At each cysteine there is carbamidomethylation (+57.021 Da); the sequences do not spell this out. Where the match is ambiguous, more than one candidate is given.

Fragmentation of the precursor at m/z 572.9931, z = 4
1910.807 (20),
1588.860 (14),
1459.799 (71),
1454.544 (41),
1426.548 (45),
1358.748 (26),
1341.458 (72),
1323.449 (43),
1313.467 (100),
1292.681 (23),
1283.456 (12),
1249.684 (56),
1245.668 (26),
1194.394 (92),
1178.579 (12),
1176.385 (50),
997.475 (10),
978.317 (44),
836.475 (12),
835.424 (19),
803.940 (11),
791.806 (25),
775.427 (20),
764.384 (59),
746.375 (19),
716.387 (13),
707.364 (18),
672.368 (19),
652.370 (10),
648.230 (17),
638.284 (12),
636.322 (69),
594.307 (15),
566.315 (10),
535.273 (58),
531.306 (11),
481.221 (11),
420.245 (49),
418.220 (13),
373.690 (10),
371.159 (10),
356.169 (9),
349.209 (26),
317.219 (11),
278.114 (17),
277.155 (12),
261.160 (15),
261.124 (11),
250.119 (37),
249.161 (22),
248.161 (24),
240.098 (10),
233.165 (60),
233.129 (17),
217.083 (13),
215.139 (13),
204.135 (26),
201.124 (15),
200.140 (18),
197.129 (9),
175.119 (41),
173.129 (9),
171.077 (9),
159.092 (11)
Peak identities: 248.161 is y2, 349.209 is y3, 420.245 is y4, 535.273 is y5, 636.322 is y6, 707.364 is y7, 764.384 is y8, 835.424 is y9, 1910.807 is y18, 278.114 is b2, 978.317 is b8, 1194.394 is b10, 1341.458 is b11, 1454.544 is b12, 746.375 is y8-H2O, 373.690 is y8-H2O++, 1176.385 is b10-H2O, 1323.449 is b11-H2O, 250.119 is a2, 1313.467 is a11, 1426.548 is a12, 217.083 is internal-ES, 233.129 is internal-PY-CO, 233.165 is internal-FL-CO, 261.124 is internal-PY, 261.160 is internal-FL
Interpretation: NYTPYEGDESFLAGATDATTK + a calcium ion in place of two protons (+37.947 Da) (site open), probable

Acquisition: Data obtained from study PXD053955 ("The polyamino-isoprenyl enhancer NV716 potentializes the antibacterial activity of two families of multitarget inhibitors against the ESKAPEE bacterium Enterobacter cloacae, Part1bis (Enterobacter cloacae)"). organism=Enterobacter cloacae. Sample details: strain: ATCC 23355; material: cell lysate; extract: streptavidin enrichment of click-labelled proteins. Proteolysis was carried out with trypsin. Run on Q Exactive Plus. The peak lists were processed by MaxQuant, which moves fragments of known charge to their 1+ m/z.